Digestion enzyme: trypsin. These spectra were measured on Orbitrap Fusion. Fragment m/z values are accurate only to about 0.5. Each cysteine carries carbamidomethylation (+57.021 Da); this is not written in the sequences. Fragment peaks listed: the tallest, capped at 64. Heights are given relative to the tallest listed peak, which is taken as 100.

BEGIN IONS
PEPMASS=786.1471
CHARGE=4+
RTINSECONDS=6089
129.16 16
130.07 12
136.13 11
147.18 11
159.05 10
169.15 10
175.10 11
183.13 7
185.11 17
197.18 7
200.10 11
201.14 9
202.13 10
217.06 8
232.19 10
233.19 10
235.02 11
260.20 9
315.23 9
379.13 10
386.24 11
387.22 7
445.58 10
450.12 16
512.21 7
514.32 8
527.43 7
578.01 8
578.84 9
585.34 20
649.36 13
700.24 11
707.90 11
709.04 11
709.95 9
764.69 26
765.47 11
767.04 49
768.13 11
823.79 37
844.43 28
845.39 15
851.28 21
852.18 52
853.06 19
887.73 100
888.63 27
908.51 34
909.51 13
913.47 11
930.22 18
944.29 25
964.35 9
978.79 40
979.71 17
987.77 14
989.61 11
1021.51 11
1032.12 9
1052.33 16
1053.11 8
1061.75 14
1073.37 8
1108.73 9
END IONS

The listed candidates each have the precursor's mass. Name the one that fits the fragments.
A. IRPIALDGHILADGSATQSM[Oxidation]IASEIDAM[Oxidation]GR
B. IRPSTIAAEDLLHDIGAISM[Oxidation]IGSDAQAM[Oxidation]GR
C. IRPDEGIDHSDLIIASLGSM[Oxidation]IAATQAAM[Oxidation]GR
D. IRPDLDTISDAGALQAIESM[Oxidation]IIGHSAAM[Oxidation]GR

Chosen: B (IRPSTIAAEDLLHDIGAISM[Oxidation]IGSDAQAM[Oxidation]GR). Series b and y, matched ions: 9 for A, 20 for B, 10 for C and 13 for D.

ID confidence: 99%
Interpreted peaks: 175.10 -> y1+, 232.19 -> y2+, 379.13 -> y3+, 450.12 -> y4+, 649.36 -> y6+, 851.28 -> y8+, 908.51 -> y9+, 1021.51 -> y10+, 767.04 -> b14++, 823.79 -> b15++, 852.18 -> b16++, 887.73 -> b17++, 944.29 -> b18++, 987.77 -> b19++, 978.79 -> b19-H2O++, 1052.33 -> b20-H2O++, 1108.73 -> b21-H2O++, 527.43 -> a5+, 909.51 -> y9+ 13C